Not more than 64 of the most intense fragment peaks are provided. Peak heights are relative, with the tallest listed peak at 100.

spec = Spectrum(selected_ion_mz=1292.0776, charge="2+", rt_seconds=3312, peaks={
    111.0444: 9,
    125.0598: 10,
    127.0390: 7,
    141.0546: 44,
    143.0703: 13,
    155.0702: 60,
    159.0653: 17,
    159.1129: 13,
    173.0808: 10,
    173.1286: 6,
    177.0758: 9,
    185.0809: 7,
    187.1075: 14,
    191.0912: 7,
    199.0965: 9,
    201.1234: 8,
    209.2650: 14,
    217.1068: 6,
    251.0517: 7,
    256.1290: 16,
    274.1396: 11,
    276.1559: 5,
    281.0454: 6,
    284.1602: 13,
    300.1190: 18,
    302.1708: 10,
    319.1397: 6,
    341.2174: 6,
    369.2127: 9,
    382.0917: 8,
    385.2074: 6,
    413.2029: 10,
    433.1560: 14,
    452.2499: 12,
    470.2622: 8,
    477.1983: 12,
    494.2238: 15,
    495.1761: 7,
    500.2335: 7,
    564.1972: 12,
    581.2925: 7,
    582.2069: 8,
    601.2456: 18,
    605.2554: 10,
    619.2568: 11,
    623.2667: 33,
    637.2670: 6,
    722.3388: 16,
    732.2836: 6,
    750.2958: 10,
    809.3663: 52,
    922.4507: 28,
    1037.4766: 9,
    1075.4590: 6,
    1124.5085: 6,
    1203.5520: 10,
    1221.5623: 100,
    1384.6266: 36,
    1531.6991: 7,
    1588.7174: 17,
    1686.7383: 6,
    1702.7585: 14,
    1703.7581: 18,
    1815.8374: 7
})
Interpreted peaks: 1221.5623 (y10); 809.3663 (y6); 1384.6266 (y11); 623.2667 (y4); 922.4507 (y7); 300.1190 (internal PSD); 1703.7581 (y14 isotope); 1588.7174 (y13); 256.1290 (b3-H2O); 722.3388 (y5); 494.2238 (y3); 1702.7585 (y14); 187.1075 (b2); 159.1129 (a2); 284.1602 (internal SLT-H2O); 477.1983 (y3-NH3); 274.1396 (b3); 619.2568 (b6-H2O); 605.2554 (y4-H2O); 750.2958 (b7-H2O); 302.1708 (internal SLT); 1203.5520 (y10-H2O); 413.2029 (internal PSDI); 369.2127 (b4-H2O); 1037.4766 (y8); 470.2622 (b5-H2O); 382.0917 (internal TC[Methylthio]M); 201.1234 (internal SL); 1531.6991 (y12); 1815.8374 (y15); 251.0517 (internal TC[Methylthio]); 495.1761 (internal LTC[Methylthio]M); 500.2335 (internal PSDIS); 173.1286 (internal SL-CO); 637.2670 (b6); 319.1397 (internal NGF); 1124.5085 (y9); 281.0454 (internal C[Methylthio]M); 276.1559 (y2)
Putative peptide: SVSLTC[Methylthio]MINGFYPSDISVEW[Dioxidation]EK, probability 90%
Mods: methylthio (MMTS) blocking on C6 and dioxidation on W20
Elemental formula: C113H171N25O38S3
Monoisotopic mass: 2582.1379 Da
Share of listed intensity explained: 65%
Bond coverage: 17 of 21
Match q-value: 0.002
Neutral mass: 2582.141 Da
Order not shown by the fragments: S1-V2, L4-C6, E21-K22

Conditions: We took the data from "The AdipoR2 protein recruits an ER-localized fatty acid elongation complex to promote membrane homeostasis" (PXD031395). The study covers Caenorhabditis elegans and Homo sapiens. Anti-HA immunoprecipitation, glycine elution; FASP (worms) or S-Trap (HEK293) trypsin digestion, C18 desalting; nanoLC C18 reversed-phase, data-dependent acquisition on Q Exactive HF (HCD) or Orbitrap Fusion (CID, ion trap); Proteome Discoverer/Mascot search. Sample conditions: strain: HEK293; material: cells; extract: anti-HA immunoprecipitate; method: Q Exactive HF, HCD. Proteolysis was carried out with trypsin. MS2 fragmentation method: HCD.